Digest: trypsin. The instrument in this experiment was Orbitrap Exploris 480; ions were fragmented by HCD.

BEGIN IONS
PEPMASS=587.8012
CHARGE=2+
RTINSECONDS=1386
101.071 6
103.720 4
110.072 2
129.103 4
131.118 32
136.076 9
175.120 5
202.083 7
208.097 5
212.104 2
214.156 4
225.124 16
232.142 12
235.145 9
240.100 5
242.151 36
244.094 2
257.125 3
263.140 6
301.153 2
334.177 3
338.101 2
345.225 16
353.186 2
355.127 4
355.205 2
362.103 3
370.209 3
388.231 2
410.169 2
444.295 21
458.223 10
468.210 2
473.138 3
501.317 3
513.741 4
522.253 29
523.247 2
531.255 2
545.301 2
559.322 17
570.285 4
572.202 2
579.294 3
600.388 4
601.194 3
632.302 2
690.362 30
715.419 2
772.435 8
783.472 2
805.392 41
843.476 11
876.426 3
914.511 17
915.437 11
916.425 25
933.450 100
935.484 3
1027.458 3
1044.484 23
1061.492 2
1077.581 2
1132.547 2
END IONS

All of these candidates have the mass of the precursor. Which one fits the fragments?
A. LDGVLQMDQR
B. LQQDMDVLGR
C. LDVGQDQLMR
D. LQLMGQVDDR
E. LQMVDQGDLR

Option B. Matched b and y ions per candidate: 3 for A, 11 for B, 3 for C, 6 for D and 5 for E.

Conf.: 99%
Marked peaks: 933.450 is y8, 805.392 is y7, 242.151 is b2, 690.362 is y6, 522.253 is y9-18^2, 916.425 is y8-17, 1044.484 is y9-17, 444.295 is y4, 559.322 is y5, 225.124 is b2-17, 345.225 is y3, 232.142 is y2, 915.437 is y8-18, 458.223 is y8-18^2, 101.071 is immonium Q, 175.120 is y1, 214.156 is a2, 579.294 is precursor-17^2, 370.209 is b3, 257.125 is int(QQ), 362.103 is int(DMD), 353.186 is b3-17, 244.094 is int(QD), 468.210 is b4-17, 531.255 is y9^2